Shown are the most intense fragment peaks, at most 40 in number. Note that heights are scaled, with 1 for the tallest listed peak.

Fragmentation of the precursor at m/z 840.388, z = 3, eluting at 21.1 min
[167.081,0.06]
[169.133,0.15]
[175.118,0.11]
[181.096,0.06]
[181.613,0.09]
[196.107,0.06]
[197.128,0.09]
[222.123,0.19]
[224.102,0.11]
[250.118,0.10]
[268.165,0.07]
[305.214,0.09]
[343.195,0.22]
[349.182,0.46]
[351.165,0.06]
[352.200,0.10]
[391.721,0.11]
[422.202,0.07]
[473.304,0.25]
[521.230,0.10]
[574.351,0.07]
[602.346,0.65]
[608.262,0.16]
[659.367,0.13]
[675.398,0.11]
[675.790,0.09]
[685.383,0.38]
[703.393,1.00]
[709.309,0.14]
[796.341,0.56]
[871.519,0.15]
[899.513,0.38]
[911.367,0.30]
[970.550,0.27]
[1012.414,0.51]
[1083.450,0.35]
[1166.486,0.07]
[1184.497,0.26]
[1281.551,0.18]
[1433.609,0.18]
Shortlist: {"(+304.21)-PAETPVATS(+79.97)PTATDSTSGDSSR": "high, 90%", "(+304.21)-PAETPVAT(+79.97)SPTATDSTSGDSSR": "very low, 5%"}
These differ only in where the modification sits.
Formula: C93[13C]7H165N26[15N]2O45P | Calculated monoisotopic mass: 2518.1397 Da | Cleavages seen: 16 of 21 | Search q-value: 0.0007 | Residues the ladder does not order: P1-A2, P5-V6, T8-S9, G18-D19
Interpreted peaks (top candidate): {"169.133": "internal-PV-CO", "175.118": "y1", "197.128": "internal-PV", "268.165": "internal-PVA", "305.214": "whole tag", "349.182": "y3", "473.304": "b2", "521.230": "y5", "574.351": "a3", "602.346": "b3", "608.262": "y6", "675.398": "a4", "675.790": "y14-H3PO4^2", "685.383": "b4-H2O", "703.393": "b4", "709.309": "y7", "796.341": "y8", "871.519": "a6", "899.513": "b6", "911.367": "y9", "970.550": "b7", "1012.414": "y10", "1083.450": "y11", "1166.486": "y12-H2O", "1184.497": "y12", "1281.551": "y13"}

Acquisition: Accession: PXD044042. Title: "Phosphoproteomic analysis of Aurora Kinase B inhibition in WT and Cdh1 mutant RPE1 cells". The sample was taken from Homo sapiens. Sample details: strain: RPE1; material: cells; tmt mix: wild type and Cdh1 mutant, barasertib and untreated. The protease used was trypsin. Fragmentation: HCD; instrument: Orbitrap Eclipse.